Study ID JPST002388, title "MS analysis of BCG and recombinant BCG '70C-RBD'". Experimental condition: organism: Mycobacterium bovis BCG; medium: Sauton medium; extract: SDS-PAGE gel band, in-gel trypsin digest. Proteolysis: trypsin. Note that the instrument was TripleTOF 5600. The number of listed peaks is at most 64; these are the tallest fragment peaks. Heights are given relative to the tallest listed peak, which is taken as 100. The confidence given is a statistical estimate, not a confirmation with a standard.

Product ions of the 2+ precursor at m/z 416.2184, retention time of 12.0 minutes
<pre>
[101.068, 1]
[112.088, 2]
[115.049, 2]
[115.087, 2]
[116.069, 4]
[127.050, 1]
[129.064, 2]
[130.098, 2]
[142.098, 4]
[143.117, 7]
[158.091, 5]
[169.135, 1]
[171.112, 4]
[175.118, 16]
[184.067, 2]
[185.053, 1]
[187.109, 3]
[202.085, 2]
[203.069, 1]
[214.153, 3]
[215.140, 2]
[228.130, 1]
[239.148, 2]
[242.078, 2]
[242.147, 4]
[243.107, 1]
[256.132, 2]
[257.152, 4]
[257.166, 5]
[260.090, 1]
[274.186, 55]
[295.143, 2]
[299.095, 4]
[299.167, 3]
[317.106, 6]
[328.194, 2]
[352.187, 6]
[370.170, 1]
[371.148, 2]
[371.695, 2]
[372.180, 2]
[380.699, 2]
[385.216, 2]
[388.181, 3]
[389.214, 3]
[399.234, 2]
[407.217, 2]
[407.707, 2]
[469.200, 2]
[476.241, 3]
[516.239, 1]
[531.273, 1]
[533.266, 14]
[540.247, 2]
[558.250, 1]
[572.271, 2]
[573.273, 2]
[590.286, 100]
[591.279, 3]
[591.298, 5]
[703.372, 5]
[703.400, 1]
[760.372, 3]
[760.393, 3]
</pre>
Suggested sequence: AGIGGSDVR
Probability correct: 0.99
Not ruled out: none
PTMs: none | Elemental formula: C33H58N12O13 | Calculated monoisotopic mass: 830.4246 Da | Mass error: -2.9 ppm | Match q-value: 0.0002 | Neutral mass: 830.422 Da
Explained peaks:
ion	m/z
y1	175.118
y2	274.186
y3	389.214
y4	476.241
y5	533.266
y6	590.286
y7	703.372
y7(2+)	352.187
y8	760.393
y8(2+)	380.699
b2	129.064
b3	242.147
b4	299.167
b7	558.250
y1-NH3	158.091
y3-NH3	372.180
y5-NH3	516.239
y6-H2O	572.271
y6-NH3	573.273
y8-H2O(2+)	371.695
b7-H2O	540.247
a3	214.153
precursor-H2O(2+)	407.217
precursor-NH3(2+)	407.707
internal GG	115.049
internal GI-CO	143.117
internal GI	171.112
internal GGSD	317.106